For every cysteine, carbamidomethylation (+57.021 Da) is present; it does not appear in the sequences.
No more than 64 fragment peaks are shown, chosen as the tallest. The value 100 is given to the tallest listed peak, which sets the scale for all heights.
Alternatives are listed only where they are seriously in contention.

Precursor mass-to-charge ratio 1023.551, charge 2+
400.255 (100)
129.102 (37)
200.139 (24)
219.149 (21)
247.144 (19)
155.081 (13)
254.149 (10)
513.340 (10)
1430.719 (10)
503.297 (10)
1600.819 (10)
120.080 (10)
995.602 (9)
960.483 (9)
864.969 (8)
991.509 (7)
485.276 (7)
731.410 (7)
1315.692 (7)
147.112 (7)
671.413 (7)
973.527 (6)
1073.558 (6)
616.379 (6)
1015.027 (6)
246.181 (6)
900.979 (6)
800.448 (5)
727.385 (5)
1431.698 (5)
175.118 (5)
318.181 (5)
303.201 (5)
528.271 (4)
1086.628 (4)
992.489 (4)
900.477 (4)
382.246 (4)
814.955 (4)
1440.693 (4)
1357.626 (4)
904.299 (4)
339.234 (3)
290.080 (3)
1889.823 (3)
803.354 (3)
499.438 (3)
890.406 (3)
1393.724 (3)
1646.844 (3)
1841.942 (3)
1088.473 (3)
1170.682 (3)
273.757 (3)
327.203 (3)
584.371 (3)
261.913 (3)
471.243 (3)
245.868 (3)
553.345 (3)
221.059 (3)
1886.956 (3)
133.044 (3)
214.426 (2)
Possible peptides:
- FVAKGIDLEICESALPGVK (prob. 99%)
Modified residues: only the fixed ones | Formula: C92H152N22O28S | Calculated monoisotopic mass: 2045.0867 Da | Matched intensity: 77% | Bond coverage: 16 of 18
Fragment assignments:
147.112: y1+
246.181: y2+
303.201: y3+
400.255: y4+
513.340: y5+
584.371: y6+
671.413: y7+
800.448: y8+
960.483: y9+
1073.558: y10+
1315.692: y12+
1430.719: y13+
1600.819: y15+
864.969: y16++
900.477: y17++
247.144: b2+
318.181: b3+
503.297: b5+
616.379: b6+
731.410: b7+
973.527: b9+
1086.628: b10+
1646.844: b15+
900.979: b17++
129.102: y1-H2O+
382.246: y4-H2O+
219.149: a2+
1015.027: prec-NH3++
155.081: internal PG
200.139: internal AK
254.149: internal PGV
290.080: internal CE
471.243: internal IDLE
120.080: imm(F)
133.044: imm(C(cam))

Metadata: Recorded for this sample: run type: standard. The data were collected using HCD fragmentation. Source: synthetic peptides.